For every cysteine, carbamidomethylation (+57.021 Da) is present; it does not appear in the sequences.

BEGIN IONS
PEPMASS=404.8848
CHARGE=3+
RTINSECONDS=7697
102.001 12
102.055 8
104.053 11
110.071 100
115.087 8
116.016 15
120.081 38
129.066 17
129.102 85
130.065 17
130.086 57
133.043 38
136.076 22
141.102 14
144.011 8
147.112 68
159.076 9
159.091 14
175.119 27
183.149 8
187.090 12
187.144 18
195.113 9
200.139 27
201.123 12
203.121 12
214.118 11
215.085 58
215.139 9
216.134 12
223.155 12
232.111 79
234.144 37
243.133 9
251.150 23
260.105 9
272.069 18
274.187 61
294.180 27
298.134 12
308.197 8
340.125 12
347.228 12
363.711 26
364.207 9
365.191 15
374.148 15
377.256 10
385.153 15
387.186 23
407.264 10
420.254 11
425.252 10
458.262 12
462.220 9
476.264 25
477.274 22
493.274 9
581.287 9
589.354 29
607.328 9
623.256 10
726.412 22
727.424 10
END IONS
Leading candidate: CVNLHIEISK
Match confidence: confident, 99%
Lower-ranked matches: nothing close
Calculated monoisotopic mass: 1211.6332 Da | Error: -0.6 ppm | Explained intensity: 55% | Backbone bonds with an ion: 8 of 9 | Observed mass: 1211.633 Da | Order not fixed by the main ion series: C1-V2
Annotated peaks:
y1	147.11
y2	234.14
y3	347.23
y4	476.26
y5	589.35
y6	726.41
y6 2+	363.71
y7 2+	420.25
y8 2+	477.27
b2	260.11
b3	374.15
y1-H2O	129.10
y1-NH3	130.09
y2-H2O	216.13
y4-H2O	458.26
a1	133.04
a2	232.11
int IS	201.12
int VN	214.12
int IE-CO	215.14
int LH-CO	223.16
int IE	243.13
int LH	251.15
int NLH	365.19
int LHIE	493.27
imm E	102.06
imm H	110.07

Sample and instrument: Source species: Homo sapiens. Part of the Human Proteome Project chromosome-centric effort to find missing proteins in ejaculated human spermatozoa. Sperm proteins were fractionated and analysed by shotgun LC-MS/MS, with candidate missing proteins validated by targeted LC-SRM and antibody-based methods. Experimental condition: material: ejaculated spermatozoa. Enzyme: trypsin. Fragmentation used: HCD.